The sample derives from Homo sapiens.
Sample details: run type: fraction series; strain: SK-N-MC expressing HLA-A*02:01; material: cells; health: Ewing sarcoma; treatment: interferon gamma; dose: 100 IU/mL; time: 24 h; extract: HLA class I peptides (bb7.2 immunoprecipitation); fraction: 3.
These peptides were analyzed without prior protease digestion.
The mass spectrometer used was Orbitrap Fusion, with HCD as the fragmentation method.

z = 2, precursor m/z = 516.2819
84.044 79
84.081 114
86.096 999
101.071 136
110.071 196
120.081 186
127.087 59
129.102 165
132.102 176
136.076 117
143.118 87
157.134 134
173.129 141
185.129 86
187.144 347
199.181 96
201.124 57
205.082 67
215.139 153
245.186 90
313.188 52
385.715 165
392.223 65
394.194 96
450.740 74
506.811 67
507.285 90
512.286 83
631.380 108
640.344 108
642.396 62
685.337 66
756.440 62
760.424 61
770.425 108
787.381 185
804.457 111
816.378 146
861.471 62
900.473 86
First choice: ALQQAQM(ox)LL
Conf.: 0.99
Chemical formula: C44H78N12O14S
Calculated monoisotopic mass: 1030.5481 Da
Mass error: +1.1 ppm
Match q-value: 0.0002
From protein: Anaphase-promoting complex subunit 5 (ANAPC5, Q9UJX4)
Observed mass: 1030.549 Da
Peak annotations:
84.044 79 imm. Q-NH3
84.081 114 ?
86.096 999 imm. L/I
101.071 136 imm. Q
110.071 196 ?
120.081 186 ?
127.087 59 ?
129.102 165 ?
132.102 176 y1
136.076 117 ?
143.118 87 ?
157.134 134 a2
173.129 141 ?
185.129 86 b2
187.144 347 ?
199.181 96 ?
201.124 57 ?
205.082 67 ?
215.139 153 ?
245.186 90 y2
313.188 52 b3
385.715 165 ?
392.223 65 y3
394.194 96 ?
450.740 74 ?
506.811 67 ?
507.285 90 ?
512.286 83 b5
631.380 108 ?
640.344 108 b6
642.396 62 ?
685.337 66 ?
756.440 62 ?
760.424 61 ?
770.425 108 ?
787.381 185 b7
804.457 111 ?
816.378 146 ?
861.471 62 ?
900.473 86 b8